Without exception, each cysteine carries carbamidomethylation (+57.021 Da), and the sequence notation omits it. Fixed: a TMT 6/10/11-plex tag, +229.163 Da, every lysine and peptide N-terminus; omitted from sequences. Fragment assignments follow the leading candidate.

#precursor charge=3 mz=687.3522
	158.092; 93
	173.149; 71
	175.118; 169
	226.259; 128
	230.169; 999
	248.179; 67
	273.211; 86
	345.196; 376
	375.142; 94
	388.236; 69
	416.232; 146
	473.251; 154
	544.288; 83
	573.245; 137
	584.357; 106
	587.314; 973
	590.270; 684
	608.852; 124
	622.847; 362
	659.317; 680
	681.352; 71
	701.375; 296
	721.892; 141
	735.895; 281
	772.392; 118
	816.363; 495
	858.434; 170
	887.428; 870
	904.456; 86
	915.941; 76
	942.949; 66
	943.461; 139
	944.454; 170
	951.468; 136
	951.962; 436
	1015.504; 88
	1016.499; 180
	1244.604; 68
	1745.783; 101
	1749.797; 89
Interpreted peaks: y1 +R at 175.118 | y5 at 590.270 | y7 +PE at 816.363 | y8²⁺ +K at 587.314 | y10²⁺ +LD at 701.375 | y14²⁺ at 858.434 | b1 +D at 345.196 | b2 +A at 416.232 | b3 +G at 473.251 | b4 +A at 544.288 | b5 +D at 659.317 | b7 +LD at 887.428 | b8²⁺ +K at 622.847 | b10²⁺ +PE at 735.895 | b14²⁺ at 943.461 | y1-NH3 at 158.092 | y3-NH3 at 375.142 | y5-NH3 at 573.245 | a2 at 388.236 | precursor-H2O³⁺ at 681.352 | internal KPE at 584.357 | cleaved tag at 230.169
Leading candidate: DAGADLDKPEPTCGR
P(correct): 99%
Mods: only the fixed ones; Theoretical neutral mass: 2059.0410 Da; Precursor error: -3.0 ppm; Bond coverage: 9 of 14; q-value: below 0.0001; Protein: NF-kappa-B inhibitor beta (NFKBIB, Q15653); Position in protein: 228-242; Organism: Homo sapiens; Order not shown by the fragments: L6-D7, P9-E10, P11-G14

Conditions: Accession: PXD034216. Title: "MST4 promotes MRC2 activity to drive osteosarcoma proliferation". Biological source: Homo sapiens. Sample details: strain: SaOS-2; material: osteosarcoma cells; tmt mix: MST4 overexpression and empty vector control, three replicates each. Proteins were proteolysed with trypsin. Recorded with HCD fragmentation (instrument: Orbitrap Fusion).